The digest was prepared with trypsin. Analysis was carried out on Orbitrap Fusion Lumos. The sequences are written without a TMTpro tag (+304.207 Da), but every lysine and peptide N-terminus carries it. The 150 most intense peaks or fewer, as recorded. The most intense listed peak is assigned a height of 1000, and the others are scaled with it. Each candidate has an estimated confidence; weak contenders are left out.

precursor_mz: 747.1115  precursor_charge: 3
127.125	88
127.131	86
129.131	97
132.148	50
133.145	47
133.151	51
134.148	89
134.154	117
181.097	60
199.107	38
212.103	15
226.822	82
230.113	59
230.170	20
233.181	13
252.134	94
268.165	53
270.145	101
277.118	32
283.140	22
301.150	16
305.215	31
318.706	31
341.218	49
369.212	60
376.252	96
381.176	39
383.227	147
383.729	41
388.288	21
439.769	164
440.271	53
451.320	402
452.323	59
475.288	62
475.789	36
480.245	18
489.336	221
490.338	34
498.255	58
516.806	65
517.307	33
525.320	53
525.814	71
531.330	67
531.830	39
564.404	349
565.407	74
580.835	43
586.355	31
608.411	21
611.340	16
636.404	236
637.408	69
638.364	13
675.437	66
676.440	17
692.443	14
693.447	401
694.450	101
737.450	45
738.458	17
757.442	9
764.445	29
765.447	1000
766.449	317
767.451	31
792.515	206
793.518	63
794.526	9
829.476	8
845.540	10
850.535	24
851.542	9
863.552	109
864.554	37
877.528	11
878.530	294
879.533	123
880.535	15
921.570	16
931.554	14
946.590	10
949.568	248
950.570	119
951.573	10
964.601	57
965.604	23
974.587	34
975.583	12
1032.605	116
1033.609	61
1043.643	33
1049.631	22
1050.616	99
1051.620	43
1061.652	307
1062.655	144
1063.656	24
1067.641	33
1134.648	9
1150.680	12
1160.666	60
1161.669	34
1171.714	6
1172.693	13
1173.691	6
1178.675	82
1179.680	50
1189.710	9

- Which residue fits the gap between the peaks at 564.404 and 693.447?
  Subtraction gives 129.043, which matches the residue mass of glutamate (E) (129.043).

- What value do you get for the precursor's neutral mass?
  (m/z − 1.00728) × 3 = 2238.313 Da.

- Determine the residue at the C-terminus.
  Lysine, i.e. K.

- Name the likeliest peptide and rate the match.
  ALFELATQPTAVELK [high, 99%]

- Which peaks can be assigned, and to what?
  451.32,y1
564.40,y2
693.45,y3
792.52,y4
863.55,y5
964.60,y6
1061.65,y7
531.33,y7++
1189.71,y8
376.25,b1
489.34,b2
636.40,b3
765.45,b4
878.53,b5
949.57,b6
1050.62,b7
1178.68,b8
675.44,y3-H2O
845.54,y5-H2O
946.59,y6-H2O
1043.64,y7-H2O
1172.69,y8-NH3
586.36,y8-H2O++
931.55,b6-H2O
1032.61,b7-H2O
1160.67,b8-H2O
608.41,a3
737.45,a4
850.54,a5
921.57,a6
1150.68,a8
181.10,int PT-H2O
199.11,int PT
212.10,int TQ-H2O
230.11,int TQ
252.13,int PTA-H2O
270.15,int PTA
277.12,int FE
283.14,int ATQ-H2O
301.15,int ATQ
369.21,int PTAV
498.26,int PTAVE
611.34,int PTAVEL
305.22,whole tag
127.13,reporter ion
127.13,reporter ion
129.13,reporter ion
132.15,reporter ion
133.15,reporter ion
133.15,reporter ion
134.15,reporter ion
134.15,reporter ion
452.32,y1 M+1
490.34,b2 M+1
531.83,y7++ M+1
565.41,y2 M+1
637.41,b3 M+1
676.44,y3-H2O M+1
694.45,y3 M+1
738.46,a4 M+1
766.45,b4 M+1
767.45,b4 M+2
793.52,y4 M+1
794.53,y4 M+2
851.54,a5 M+1
864.55,y5 M+1
879.53,b5 M+1
880.54,b5 M+2
950.57,b6 M+1
951.57,b6 M+2
965.60,y6 M+1
1033.61,b7-H2O M+1
1051.62,b7 M+1
1062.66,y7 M+1
1063.66,y7 M+2
1161.67,b8-H2O M+1
1173.69,y8-NH3 M+1
1179.68,b8 M+1

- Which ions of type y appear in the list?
  y1, y2, y3, y4, y5, y6, y7 and y8.

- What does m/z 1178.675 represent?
  Ion b8 is the peak at m/z 1178.675: the first 8 residues (ALFELATQ), charge 1+.